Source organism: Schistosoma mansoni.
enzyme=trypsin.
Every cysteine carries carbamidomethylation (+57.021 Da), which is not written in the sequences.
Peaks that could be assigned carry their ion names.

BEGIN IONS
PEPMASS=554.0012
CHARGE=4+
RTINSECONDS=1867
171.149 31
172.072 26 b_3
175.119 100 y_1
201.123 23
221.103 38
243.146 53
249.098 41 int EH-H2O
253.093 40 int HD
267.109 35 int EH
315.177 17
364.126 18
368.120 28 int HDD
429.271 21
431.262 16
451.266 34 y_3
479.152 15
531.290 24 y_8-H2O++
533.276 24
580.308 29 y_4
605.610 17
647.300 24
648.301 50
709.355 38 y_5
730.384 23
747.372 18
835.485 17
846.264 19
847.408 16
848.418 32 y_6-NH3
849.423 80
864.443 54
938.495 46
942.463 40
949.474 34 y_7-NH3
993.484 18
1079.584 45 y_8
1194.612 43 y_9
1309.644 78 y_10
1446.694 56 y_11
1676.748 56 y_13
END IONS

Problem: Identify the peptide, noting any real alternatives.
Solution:
1. GGGVEHDDHDDITREELYR: secure, 99%

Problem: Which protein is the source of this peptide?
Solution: NADH dehydrogenase [ubiquinone] 1 beta subcomplex subunit 10 (G4VK46), residues 2 to 20.

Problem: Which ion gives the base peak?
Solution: At m/z 175.119: y_1, corresponding to the last residue (R), charge 1+.